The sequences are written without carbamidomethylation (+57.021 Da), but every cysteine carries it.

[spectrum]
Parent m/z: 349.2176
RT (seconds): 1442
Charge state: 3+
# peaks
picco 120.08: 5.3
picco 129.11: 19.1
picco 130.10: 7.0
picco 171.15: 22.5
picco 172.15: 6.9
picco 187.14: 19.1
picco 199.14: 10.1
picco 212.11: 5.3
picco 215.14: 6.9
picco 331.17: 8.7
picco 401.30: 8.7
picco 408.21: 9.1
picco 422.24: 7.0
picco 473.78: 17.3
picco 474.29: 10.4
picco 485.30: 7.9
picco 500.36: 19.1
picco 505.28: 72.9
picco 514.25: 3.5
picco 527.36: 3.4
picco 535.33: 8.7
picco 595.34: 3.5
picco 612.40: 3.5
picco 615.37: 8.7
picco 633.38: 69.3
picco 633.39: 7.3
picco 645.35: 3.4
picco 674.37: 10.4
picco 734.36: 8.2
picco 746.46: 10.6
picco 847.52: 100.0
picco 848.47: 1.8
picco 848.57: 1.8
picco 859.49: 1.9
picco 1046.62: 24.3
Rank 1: VVTIKPGGFK
Estimated confidence: high, 99%
Mods: none
Chemical formula: C50H84N12O12
Calculated mass: 1044.6332 Da
Error: -2.1 ppm
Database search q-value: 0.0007
Stretches of unproven order: G7-K10
Ion assignments: 120.08 = imm. F | 129.11 = y1-H2O | 171.15 = a2 | 187.14 = internal TI-CO | 199.14 = b2 | 215.14 = internal TI | 408.21 = y4 | 473.78 = y9^2 | 505.28 = y5 | 633.38 = y6 | 746.46 = y7 | 847.52 = y8

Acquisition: Proteins were cut into peptides with trypsin.